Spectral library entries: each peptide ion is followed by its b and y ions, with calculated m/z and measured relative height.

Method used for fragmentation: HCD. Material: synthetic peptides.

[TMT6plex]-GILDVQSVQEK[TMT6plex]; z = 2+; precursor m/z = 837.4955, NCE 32
287.192: 1500 [b1];
376.276: 4399 [y1];
400.276: 3501 [b2];
505.318: 2200 [y2];
513.360: 2300 [b3];
628.387: 10000 [b4];
633.377: 3101 [y3];
727.455: 2600 [b5];
732.445: 1300 [y4];
819.477: 3201 [y5];
855.514: 2400 [b6];
942.546: 1600 [b7];
947.536: 2600 [y6];
1041.614: 1300 [b8];
1046.604: 4700 [y7];
1161.631: 1899 [y8];
1169.673: 1000 [b9];
1274.715: 1801 [y9];
1298.715: 1400 [b10];
1387.799: 400 [y10]

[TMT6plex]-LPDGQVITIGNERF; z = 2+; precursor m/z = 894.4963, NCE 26
322.187: 900 [y2];
343.254: 10000 [b1];
555.334: 5898 [b3];
622.294: 600 [y5];
723.373: 1200 [y13 2+];
735.378: 300 [y6];
740.414: 300 [b5];
811.957: 1100 [b13 2+];
836.426: 600 [y7];
839.482: 600 [b6];
949.510: 500 [y8];
952.567: 500 [b7];
1048.579: 400 [y9];
1053.614: 500 [b8];
1166.698: 400 [b9];
1233.659: 2500 [y11];
1445.738: 2700 [y13]

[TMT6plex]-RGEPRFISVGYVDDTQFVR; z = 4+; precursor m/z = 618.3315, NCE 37
175.119: 4199 [y1];
274.187: 900 [y2];
286.671: 400 [b3 2+];
386.271: 500 [b1];
391.563: 500 [b8 3+];
413.248: 600 [b5 2+];
421.256: 2800 [y3];
443.593: 1899 [b10 3+];
497.947: 400 [b11 3+];
543.325: 400 [b7 2+];
549.314: 2700 [y4];
569.312: 700 [b13 3+];
572.335: 2200 [b3];
586.841: 700 [b8 2+];
636.375: 900 [b9 2+];
650.362: 4700 [y5];
664.885: 10000 [b10 2+];
746.417: 4800 [b11 2+];
765.389: 2600 [y6];
853.465: 800 [b13 2+];
880.416: 5000 [y7];
910.978: 500 [b14 2+];
979.484: 1000 [y8]